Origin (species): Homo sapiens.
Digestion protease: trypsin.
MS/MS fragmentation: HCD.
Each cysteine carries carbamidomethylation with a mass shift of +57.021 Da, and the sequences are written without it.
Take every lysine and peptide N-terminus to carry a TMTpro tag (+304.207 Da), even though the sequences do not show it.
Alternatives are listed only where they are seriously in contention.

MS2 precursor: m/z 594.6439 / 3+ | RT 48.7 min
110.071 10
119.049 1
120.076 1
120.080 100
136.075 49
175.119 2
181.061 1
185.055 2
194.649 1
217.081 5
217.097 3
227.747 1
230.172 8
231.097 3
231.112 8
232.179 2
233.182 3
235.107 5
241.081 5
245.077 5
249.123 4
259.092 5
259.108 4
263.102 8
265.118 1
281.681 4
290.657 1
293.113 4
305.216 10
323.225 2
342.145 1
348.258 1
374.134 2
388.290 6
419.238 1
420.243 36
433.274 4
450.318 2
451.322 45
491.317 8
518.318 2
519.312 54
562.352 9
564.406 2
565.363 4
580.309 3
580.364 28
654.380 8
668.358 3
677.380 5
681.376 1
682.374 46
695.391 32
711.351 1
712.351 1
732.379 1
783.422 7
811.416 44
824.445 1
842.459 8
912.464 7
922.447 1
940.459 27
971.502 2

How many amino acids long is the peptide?
It has 9 residues.

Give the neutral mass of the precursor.
The m/z less the proton mass (1.00728), all multiplied by 3, is 1780.910 Da.

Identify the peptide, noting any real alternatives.
DVYEEFDEK [high, 99%]

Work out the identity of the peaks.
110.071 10 n/a
119.049 1 n/a
120.076 1 n/a
120.080 100 F immonium
136.075 49 Y immonium
175.119 2 n/a
181.061 1 n/a
185.055 2 n/a
194.649 1 n/a
217.081 5 int. DE-CO
217.097 3 n/a
227.747 1 n/a
230.172 8 n/a
231.097 3 int. EE-CO
231.112 8 n/a
232.179 2 n/a
233.182 3 n/a
235.107 5 int. FD-CO
241.081 5 int. EE-H2O
245.077 5 int. DE
249.123 4 n/a
259.092 5 int. EE
259.108 4 n/a
263.102 8 int. FD
265.118 1 int. YE-CO
281.681 4 y2-H2O++
290.657 1 n/a
293.113 4 int. YE
305.216 10 intact tag
323.225 2 n/a
342.145 1 n/a
348.258 1 n/a
374.134 2 n/a
388.290 6 n/a
419.238 1 n/a
420.243 36 b1
433.274 4 n/a
450.318 2 n/a
451.322 45 y1
491.317 8 a2
518.318 2 n/a
519.312 54 b2
562.352 9 y2-H2O
564.406 2 n/a
565.363 4 n/a
580.309 3 n/a
580.364 28 y2
654.380 8 a3
668.358 3 n/a
677.380 5 y3-H2O
681.376 1 n/a
682.374 46 b3
695.391 32 y3
711.351 1 n/a
712.351 1 n/a
732.379 1 n/a
783.422 7 a4
811.416 44 b4
824.445 1 y4-H2O
842.459 8 y4
912.464 7 a5
922.447 1 b5-H2O
940.459 27 b5
971.502 2 y5

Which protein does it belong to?
DNA polymerase alpha catalytic subunit (POLA1, P09884), residues 412 to 420.

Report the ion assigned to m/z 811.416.
Identity of m/z 811.416: b4 - the first 4 residues (DVYE), charge 1+.